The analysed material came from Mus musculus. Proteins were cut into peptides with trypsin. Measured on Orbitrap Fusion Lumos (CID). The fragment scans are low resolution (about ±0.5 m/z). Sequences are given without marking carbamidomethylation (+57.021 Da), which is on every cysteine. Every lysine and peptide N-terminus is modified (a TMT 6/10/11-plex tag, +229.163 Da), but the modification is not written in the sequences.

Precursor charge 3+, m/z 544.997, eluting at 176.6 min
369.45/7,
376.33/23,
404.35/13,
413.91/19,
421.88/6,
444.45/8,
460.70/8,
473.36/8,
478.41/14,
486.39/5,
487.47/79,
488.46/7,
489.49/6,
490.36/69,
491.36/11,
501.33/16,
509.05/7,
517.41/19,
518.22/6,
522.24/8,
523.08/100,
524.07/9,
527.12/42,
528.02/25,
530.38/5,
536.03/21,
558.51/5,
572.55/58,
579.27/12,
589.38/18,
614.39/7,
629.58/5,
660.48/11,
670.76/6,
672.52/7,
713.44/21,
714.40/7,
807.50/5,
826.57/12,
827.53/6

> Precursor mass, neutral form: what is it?
That works out to 1631.969 Da: (m/z − 1.00728) × 3.

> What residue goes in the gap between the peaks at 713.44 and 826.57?
Delta = 113.13; match: leucine or isoleucine (L/I) (residue mass 113.08).

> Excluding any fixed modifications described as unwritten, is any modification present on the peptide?
Yes, record oxidation on M7.

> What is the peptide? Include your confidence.
1) DVVAVIM[Oxidation]AVNK | very strong

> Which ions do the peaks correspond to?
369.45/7 ?,
376.33/23 y1,
404.35/13 y5^2+,
413.91/19 b6^2+,
421.88/6 ?,
444.45/8 b2,
460.70/8 ?,
473.36/8 y2-17,
478.41/14 b7-18^2+,
486.39/5 ?,
487.47/79 b7^2+,
488.46/7 ?,
489.49/6 ?,
490.36/69 y2,
491.36/11 y2 13C,
501.33/16 ?,
509.05/7 ?,
517.41/19 ?,
518.22/6 ?,
522.24/8 ?,
523.08/100 b8^2+,
524.07/9 ?,
527.12/42 ?,
528.02/25 ?,
530.38/5 ?,
536.03/21 ?,
558.51/5 ?,
572.55/58 b9^2+,
579.27/12 ?,
589.38/18 y3,
614.39/7 b4,
629.58/5 b10^2+,
660.48/11 y4,
670.76/6 ?,
672.52/7 ?,
713.44/21 b5,
714.40/7 b5 13C,
807.50/5 y5,
826.57/12 b6,
827.53/6 b6 13C